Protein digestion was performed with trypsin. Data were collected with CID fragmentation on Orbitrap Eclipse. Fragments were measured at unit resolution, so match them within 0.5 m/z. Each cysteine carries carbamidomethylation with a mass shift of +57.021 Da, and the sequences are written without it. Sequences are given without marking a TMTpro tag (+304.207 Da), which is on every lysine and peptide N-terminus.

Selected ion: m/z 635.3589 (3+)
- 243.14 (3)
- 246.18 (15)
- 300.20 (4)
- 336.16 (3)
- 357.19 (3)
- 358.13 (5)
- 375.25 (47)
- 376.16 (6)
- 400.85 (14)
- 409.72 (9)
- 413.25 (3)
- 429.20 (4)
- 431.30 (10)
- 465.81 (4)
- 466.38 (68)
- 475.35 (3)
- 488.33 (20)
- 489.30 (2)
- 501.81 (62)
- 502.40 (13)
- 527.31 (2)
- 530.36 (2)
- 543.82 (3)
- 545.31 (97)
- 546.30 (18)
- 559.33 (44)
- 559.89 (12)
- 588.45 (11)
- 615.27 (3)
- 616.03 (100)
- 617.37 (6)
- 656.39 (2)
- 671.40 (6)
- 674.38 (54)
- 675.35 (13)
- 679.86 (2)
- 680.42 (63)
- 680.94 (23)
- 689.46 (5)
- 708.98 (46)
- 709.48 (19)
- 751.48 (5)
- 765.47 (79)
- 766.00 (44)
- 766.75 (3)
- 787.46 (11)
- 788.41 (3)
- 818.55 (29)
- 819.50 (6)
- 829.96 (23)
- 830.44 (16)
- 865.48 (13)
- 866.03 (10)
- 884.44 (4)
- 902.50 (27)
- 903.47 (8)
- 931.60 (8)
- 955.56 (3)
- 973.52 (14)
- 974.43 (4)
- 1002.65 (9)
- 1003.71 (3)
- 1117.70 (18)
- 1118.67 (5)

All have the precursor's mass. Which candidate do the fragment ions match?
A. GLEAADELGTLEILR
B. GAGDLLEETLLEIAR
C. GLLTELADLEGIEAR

Candidate C: GLLTELADLEGIEAR.

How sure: high, 99%
Fragment annotation: [(246.18, "y2"), (357.19, "y3-H2O"), (375.25, "y3"), (376.16, "y3 isotope"), (466.38, "b6++"), (475.35, "b2"), (488.33, "y4"), (489.30, "y4 isotope"), (501.81, "b7++"), (527.31, "y5-H2O"), (543.82, "y10++"), (545.31, "y5"), (546.30, "y5 isotope"), (559.33, "b8++"), (588.45, "b3"), (616.03, "b9++"), (656.39, "y6-H2O"), (674.38, "y6"), (675.35, "y6 isotope"), (680.42, "b10++"), (689.46, "b4"), (708.98, "b11++"), (765.47, "b12++"), (787.46, "y7"), (788.41, "y7 isotope"), (818.55, "b5"), (819.50, "b5 isotope"), (829.96, "b13++"), (865.48, "b14++"), (884.44, "y8-H2O"), (902.50, "y8"), (903.47, "y8 isotope"), (931.60, "b6"), (955.56, "y9-H2O"), (973.52, "y9"), (974.43, "y9 isotope"), (1002.65, "b7"), (1003.71, "b7 isotope"), (1117.70, "b8"), (1118.67, "b8 isotope")]